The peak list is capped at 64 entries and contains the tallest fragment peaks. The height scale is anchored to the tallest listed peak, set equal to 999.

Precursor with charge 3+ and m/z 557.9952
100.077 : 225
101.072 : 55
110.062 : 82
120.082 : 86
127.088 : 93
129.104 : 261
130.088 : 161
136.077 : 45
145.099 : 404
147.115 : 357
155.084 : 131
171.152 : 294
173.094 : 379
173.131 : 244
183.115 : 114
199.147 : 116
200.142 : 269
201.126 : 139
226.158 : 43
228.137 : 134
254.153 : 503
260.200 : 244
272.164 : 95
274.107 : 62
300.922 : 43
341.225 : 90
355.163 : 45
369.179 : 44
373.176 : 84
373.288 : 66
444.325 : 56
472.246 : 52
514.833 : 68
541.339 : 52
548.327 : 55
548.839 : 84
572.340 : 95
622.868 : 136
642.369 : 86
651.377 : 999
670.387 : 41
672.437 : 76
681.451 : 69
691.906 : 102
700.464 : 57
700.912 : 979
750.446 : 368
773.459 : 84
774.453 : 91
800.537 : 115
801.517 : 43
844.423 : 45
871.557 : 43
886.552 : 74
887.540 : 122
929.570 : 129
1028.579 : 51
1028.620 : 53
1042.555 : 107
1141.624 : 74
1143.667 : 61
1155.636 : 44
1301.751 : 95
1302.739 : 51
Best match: ATVVGTDVEKDIALIK
Reliability: leaning
Alternative assignments: ATVVGTDVEKDLALIK, doubtful
The I/L forms fit the peaks equally well.
Neutral mass: 1670.964 Da
Matched peaks for the leading candidate: y1 (147.12), y2 (260.20), y3 (373.29), y4 (444.33), y6 (672.44), y7 (800.54), y8 (929.57), y9 2+ (514.83), y10 (1143.67), y10 2+ (572.34), y11 2+ (622.87), y12 (1301.75), y12 2+ (651.38), y13 2+ (700.91), y14 2+ (750.45), b2 (173.09), b3 (272.16), y1-H2O (129.10), y1-NH3 (130.09), y12-H2O 2+ (642.37), y13-H2O 2+ (691.91), b2-H2O (155.08), b3-H2O (254.15), a2 (145.10), int(VV-CO) (171.15), int(TV-CO) (173.13), int(TV-H2O) (183.12), int(VV) (199.15), int(TV) (201.13), int(GTD) (274.11), int(EKD-H2O) (355.16), int(EKD) (373.18), int(DVEK) (472.25)

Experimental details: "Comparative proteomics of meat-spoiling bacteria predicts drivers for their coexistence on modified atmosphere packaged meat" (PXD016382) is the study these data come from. Conditions of this sample: material: bacterial cells; medium: meat simulation medium; time: exponential growth phase. The peptides result from digestion with trypsin. Fragmentation was carried out by HCD, with Q Exactive HF-X as the instrument.